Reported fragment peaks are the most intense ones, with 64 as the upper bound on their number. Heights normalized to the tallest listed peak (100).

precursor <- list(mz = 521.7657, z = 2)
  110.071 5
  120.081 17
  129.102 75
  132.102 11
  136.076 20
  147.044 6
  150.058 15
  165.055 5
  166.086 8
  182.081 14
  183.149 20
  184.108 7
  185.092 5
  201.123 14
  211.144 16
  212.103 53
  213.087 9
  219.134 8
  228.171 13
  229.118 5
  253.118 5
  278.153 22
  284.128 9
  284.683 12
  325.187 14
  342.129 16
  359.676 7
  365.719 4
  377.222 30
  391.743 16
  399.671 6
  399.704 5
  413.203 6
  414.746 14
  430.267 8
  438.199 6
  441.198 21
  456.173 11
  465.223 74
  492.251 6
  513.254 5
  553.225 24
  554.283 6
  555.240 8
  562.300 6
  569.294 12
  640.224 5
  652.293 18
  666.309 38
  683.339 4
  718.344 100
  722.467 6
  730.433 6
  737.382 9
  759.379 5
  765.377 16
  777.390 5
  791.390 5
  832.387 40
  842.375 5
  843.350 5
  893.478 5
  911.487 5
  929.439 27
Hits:
#1 LPNPEDVKM 0.99
Mods: none
Theoretical neutral mass: 1041.5165 Da
Error: +0.4 ppm
Protein: C4b-binding protein alpha chain (C4BPA, P04003)
Neutral mass: 1041.517 Da
Residues the ladder does not order: P4-E5
Ions assigned:
y6	718.344
y8²⁺	465.223
int(PN)	212.103
y7	832.387
b6	666.309
y3	377.222
y8	929.439
int(PNPED)	553.225
y2	278.153
int(PEDV)	441.198
a2	183.149
int(PNPEDV)	652.293
int(PED)	342.129
b7	765.377
b2	211.144
y1	150.058
b3	325.187
int(VK)	228.171
int(PEDVK)	569.294
int(NPED)	456.173
a7	737.382
int(PN-CO)	184.108
y6²⁺	359.676
y4	492.251
int(PNPE)	438.199
precursor-NH3²⁺	513.254
b8	893.478

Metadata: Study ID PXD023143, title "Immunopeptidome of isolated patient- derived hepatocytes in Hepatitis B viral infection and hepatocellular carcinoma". The biological source of the sample is Homo sapiens. Sample details: extract: HLA-I bound peptides (immunoprecipitation). The peptides went into the measurement without being digested by a protease. Instrument: Orbitrap Fusion Lumos; fragmentation: HCD.